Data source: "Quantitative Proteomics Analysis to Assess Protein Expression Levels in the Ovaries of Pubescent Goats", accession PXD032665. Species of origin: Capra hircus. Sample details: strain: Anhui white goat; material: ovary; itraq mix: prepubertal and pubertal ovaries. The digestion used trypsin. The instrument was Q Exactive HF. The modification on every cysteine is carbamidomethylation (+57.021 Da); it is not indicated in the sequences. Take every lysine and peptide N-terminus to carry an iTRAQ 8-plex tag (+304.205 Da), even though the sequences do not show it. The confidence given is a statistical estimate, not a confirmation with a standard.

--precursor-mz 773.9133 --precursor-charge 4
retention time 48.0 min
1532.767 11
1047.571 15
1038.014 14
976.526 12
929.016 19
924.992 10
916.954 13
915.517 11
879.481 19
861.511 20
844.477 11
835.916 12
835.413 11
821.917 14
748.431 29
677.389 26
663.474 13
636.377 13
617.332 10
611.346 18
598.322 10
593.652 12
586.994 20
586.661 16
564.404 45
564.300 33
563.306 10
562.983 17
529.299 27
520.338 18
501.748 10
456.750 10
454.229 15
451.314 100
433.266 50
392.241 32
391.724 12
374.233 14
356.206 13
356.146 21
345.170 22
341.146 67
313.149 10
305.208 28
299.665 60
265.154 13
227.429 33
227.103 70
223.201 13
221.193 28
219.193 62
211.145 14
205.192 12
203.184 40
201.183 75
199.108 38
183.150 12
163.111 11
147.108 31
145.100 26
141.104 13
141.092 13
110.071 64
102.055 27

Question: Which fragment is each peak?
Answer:
- y1, 451.314
- y2, 564.404
- y3, 663.474
- b1, 433.266
- b3, 677.389
- b4, 748.431
- b5, 861.511
- b7, 1047.571
- b11, 1532.767
- b12 2+, 835.413
- b13 2+, 916.954
- b15 2+, 1038.014
- b5-NH3, 844.477
- b6-NH3, 915.517
- internal EPE, 356.146
- imm(E), 102.055
- imm(H), 110.071
- b12 2+ isotope, 835.916

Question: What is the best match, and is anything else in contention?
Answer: QMIAIADENQNHYLEPEEVLK - probable, 90%

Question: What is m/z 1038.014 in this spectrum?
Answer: mz=1038.014; ion=b15 2+; description=the first 15 residues (QMIAIADENQNHYLE), charge 2+

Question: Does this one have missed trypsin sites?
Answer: It has none.